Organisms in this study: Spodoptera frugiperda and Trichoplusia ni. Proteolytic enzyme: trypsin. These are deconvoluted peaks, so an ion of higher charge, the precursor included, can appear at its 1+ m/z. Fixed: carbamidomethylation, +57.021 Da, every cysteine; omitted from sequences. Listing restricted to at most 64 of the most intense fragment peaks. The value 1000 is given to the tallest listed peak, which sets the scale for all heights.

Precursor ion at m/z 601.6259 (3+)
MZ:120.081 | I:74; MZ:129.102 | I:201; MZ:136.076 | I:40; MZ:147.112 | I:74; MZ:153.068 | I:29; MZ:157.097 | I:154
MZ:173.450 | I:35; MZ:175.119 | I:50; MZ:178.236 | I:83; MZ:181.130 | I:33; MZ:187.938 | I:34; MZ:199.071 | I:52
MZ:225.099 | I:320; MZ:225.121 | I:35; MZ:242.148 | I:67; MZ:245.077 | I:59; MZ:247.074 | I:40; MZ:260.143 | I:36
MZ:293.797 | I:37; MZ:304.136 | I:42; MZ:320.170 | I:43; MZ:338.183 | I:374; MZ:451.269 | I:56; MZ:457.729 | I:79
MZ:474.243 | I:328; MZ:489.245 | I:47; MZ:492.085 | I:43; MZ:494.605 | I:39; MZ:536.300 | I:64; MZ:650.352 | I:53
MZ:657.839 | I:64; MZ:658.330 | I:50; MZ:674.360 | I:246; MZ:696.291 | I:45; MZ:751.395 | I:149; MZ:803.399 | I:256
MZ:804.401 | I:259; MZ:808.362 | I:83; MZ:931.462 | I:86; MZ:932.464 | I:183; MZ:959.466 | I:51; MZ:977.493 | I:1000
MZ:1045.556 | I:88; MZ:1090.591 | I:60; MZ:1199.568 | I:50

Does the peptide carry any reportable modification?
None to report.

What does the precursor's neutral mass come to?
The m/z less the proton mass (1.00728), all multiplied by 3, is 1801.856 Da.

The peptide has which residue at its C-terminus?
K = lysine.

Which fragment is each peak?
[(147.112, "y1"), (536.300, "y4"), (650.352, "y5"), (751.395, "y6"), (977.493, "y8"), (489.245, "y8²⁺"), (1090.591, "y9"), (657.839, "y11²⁺"), (245.077, "b2"), (129.102, "y1-H2O"), (260.143, "y4-NH3²⁺"), (959.466, "y8-H2O"), (808.362, "b7-H2O"), (320.170, "internal ISH-H2O"), (338.183, "internal ISH"), (451.269, "internal ISHL"), (120.081, "Imm-F")]

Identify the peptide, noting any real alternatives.
EDMISHLPETNEFIK
Assignment confidence: 0.99